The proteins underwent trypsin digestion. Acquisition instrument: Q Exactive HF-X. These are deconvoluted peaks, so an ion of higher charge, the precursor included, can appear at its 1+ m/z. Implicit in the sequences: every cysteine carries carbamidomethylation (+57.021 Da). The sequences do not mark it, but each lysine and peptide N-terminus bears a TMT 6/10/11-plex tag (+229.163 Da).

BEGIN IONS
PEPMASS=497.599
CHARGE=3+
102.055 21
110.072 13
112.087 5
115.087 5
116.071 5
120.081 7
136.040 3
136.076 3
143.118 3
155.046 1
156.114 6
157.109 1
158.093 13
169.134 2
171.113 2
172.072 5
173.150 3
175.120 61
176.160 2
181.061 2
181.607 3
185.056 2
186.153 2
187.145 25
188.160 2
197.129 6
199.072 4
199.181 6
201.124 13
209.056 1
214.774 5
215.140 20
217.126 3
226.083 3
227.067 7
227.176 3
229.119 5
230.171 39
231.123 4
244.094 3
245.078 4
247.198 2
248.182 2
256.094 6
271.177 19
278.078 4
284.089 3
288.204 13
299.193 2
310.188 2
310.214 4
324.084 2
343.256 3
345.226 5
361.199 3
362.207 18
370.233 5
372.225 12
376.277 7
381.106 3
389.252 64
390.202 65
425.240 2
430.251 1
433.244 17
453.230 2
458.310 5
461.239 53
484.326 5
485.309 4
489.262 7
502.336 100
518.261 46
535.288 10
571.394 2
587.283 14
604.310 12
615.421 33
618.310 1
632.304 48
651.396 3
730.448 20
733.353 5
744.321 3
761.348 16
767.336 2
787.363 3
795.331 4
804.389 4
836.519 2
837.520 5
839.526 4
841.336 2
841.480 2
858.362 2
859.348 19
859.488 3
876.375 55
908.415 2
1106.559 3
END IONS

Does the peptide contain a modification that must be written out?
No, there is none to report.

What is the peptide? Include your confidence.
CAGNEDIITLR (firm, 99%)

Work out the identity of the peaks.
{"Imm-E": 102.055, "Imm-R-NH3": 112.087, "y1-H2O": 157.109, "y1-NH3": 158.093, "int(GN)": 172.072, "y1": 175.120, "int(IT-CO)": 187.145, "int(IT-H2O)": 197.129, "int(II-CO)": 199.181, "int(DI-CO)": 201.124, "int(IT)": 215.140, "int(NE-H2O)": 226.083, "int(ED-H2O)": 227.067, "int(II)": 227.176, "int(DI)": 229.119, "whole tag": 230.171, "int(NE)": 244.094, "int(ED)": 245.078, "y2-NH3": 271.177, "y2": 288.204, "a1": 362.207, "y3-NH3": 372.225, "y3": 389.252, "b1": 390.202, "y7^2+": 430.251, "a2": 433.244, "b2": 461.239, "y4-H2O": 484.326, "y4-NH3": 485.309, "y4": 502.336, "b3": 518.261, "a4": 604.310, "y5": 615.421, "b4": 632.304, "y6": 730.448, "a5": 733.353, "b5-NH3": 744.321, "b5": 761.348, "y7-H2O": 841.480, "b6-H2O": 858.362, "b6-NH3": 859.348, "y7": 859.488, "b6": 876.375}

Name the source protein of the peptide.
Proliferating cell nuclear antigen (PCNA, P12004), residues 81 to 91.

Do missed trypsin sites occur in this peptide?
Zero missed sites.

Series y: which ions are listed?
y1, y2, y3, y4, y5, y6 and y7.